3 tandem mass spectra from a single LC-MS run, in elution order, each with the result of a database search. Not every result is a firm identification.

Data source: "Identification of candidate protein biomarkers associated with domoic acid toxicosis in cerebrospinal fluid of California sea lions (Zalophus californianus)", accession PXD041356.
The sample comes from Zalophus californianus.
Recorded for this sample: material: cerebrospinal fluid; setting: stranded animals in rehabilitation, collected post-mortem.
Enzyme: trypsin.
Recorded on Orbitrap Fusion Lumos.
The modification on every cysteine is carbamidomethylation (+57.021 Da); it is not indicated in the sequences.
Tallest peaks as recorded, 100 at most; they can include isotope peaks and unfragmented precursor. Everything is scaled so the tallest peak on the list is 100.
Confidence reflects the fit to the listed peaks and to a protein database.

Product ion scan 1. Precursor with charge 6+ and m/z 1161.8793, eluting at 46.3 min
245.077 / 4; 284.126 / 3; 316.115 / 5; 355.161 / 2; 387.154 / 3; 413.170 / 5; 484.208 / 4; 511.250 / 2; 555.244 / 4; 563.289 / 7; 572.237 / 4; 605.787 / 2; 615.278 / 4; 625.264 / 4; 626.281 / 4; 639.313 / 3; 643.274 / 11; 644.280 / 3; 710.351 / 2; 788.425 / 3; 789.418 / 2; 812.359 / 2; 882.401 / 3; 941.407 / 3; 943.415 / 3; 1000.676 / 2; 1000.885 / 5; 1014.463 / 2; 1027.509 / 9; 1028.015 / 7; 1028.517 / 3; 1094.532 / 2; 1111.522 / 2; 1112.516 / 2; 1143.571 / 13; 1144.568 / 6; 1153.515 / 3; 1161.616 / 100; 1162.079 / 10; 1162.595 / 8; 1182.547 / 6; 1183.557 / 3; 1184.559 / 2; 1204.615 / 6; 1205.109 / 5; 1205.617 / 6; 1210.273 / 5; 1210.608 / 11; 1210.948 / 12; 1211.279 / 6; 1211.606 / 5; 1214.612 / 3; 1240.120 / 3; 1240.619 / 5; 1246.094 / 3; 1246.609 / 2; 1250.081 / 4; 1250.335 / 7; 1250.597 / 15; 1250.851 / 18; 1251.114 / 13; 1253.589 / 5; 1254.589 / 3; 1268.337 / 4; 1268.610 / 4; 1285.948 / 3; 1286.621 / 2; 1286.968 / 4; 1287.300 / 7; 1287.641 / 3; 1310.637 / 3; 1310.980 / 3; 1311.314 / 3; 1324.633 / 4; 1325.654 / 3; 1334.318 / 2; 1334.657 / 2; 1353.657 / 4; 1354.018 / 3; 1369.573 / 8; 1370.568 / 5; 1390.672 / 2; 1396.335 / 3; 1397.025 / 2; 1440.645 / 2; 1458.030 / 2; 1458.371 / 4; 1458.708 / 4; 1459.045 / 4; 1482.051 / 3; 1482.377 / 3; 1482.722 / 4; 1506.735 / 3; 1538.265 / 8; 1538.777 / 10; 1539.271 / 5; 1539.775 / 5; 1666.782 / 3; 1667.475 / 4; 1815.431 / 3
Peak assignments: none
Best candidate: no confident match

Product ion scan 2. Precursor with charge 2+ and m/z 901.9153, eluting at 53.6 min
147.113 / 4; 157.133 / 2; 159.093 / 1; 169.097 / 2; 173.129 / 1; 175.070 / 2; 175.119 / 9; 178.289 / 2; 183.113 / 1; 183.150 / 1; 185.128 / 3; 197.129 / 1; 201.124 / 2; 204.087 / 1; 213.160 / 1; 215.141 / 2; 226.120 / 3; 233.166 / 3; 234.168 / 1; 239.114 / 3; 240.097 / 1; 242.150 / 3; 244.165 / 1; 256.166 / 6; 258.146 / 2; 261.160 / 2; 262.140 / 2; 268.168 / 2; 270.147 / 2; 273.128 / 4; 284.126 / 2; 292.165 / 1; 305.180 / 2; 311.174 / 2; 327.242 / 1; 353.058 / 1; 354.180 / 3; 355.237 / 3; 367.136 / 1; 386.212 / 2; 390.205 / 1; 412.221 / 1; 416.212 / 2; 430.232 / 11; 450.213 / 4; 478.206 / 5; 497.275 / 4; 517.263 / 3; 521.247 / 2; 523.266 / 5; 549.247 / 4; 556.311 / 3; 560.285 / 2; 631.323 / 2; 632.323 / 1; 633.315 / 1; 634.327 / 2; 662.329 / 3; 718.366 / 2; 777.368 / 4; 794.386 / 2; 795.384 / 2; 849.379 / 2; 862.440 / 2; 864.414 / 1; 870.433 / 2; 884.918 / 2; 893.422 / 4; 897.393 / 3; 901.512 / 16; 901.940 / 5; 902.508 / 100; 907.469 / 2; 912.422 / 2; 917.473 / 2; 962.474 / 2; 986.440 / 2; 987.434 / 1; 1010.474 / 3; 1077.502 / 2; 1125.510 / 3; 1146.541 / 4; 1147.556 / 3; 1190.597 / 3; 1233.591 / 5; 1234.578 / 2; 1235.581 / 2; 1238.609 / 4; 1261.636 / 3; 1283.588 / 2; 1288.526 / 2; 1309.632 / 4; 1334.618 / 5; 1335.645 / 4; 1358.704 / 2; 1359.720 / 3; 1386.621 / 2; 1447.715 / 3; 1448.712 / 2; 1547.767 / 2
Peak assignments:
175.12: y1+ +R
523.27: y4+ +SFN
240.10: b2+ +(pyro)-QQ
478.21: b4+ +TH
549.25: b5+ +A
662.33: b6+ +L
777.37: b7+ +D
962.47: y8-CH4SO+
1077.50: y9-CH4SO+
450.21: a4+
521.25: a5+
Best candidate: (pyro)-QQTHALDIM(ox)QDSFNR
Reliability: high, 85%
Competing matches: other (very low, 15%)
Precursor error: +5.9 ppm
Bond coverage: 7 of 14
Taxon: Zalophus californianus

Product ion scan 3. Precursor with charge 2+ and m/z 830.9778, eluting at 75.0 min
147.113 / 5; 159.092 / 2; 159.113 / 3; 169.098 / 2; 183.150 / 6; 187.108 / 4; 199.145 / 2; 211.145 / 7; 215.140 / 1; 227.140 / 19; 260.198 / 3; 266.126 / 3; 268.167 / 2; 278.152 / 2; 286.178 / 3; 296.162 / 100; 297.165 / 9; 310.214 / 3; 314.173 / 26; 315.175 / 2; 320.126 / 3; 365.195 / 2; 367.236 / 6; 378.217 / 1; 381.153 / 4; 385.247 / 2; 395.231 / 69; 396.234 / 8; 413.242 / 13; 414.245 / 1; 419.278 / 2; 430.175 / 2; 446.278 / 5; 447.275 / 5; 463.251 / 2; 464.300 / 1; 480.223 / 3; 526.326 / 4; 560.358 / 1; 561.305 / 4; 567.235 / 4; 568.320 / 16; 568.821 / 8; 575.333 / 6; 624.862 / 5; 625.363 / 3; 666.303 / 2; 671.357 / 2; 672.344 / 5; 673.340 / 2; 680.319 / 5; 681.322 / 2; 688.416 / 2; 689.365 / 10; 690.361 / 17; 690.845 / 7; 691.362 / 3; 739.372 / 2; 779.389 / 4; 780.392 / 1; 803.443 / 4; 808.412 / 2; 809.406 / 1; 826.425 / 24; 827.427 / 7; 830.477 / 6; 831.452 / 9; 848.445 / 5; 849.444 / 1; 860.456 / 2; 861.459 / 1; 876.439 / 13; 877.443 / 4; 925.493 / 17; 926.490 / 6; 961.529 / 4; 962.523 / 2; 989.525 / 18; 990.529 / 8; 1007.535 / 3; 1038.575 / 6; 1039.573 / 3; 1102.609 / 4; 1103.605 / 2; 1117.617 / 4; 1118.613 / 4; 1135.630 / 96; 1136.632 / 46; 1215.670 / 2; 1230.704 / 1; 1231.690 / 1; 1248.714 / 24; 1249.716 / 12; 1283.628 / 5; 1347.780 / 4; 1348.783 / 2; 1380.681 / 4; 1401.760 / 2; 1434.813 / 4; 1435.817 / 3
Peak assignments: none
Best candidate: unknown